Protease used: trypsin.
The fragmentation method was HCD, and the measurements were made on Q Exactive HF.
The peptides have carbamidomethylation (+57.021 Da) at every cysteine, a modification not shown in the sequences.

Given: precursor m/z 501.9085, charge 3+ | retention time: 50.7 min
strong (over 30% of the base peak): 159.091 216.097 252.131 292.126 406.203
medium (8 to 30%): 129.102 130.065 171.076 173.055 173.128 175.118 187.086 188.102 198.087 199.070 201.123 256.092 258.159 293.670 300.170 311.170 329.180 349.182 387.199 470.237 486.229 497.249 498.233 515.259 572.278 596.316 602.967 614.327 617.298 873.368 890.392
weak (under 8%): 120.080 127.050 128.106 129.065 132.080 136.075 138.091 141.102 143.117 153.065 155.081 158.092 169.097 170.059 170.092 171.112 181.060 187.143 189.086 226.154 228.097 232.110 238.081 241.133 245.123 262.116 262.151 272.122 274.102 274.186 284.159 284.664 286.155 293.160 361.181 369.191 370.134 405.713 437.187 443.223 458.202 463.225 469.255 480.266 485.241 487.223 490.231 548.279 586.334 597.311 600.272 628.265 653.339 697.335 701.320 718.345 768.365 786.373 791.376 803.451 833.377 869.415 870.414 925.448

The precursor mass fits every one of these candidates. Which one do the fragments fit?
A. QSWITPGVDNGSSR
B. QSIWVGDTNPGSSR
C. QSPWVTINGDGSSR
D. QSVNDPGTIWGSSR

QSIWVGDTNPGSSR, listed as B.

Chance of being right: 99%
Assignments:
mz,ion
155.081,int. PG
158.092,y1-NH3
159.091,immonium W
173.055,int. GD
173.128,int. SI-CO
175.118,y1
188.102,a2
198.087,b2-H2O
199.070,b2-NH3
201.123,int. SI
216.097,b2
245.123,y2-NH3
252.131,y5(2+)
256.092,int. GDT-H2O
258.159,int. WV-CO
262.151,y2
272.122,int. VGD
274.102,int. GDT
286.155,int. WV
300.170,int. IW
311.170,b3-H2O
329.180,b3
349.182,y3
369.191,int. SIW-H2O
387.199,int. SIW
406.203,y4
437.187,y9-NH3(2+)
458.202,int. WVGD
485.241,y5-H2O
486.229,y5-NH3
497.249,b4-H2O
498.233,b4-NH3
515.259,b4
586.334,a5
596.316,b5-H2O
600.272,y6-NH3
614.327,b5
617.298,y6
653.339,b6-H2O
701.320,y7-NH3
718.345,y7
768.365,b7-H2O
786.373,b7
833.377,y8
869.415,b8-H2O
873.368,y9-NH3
890.392,y9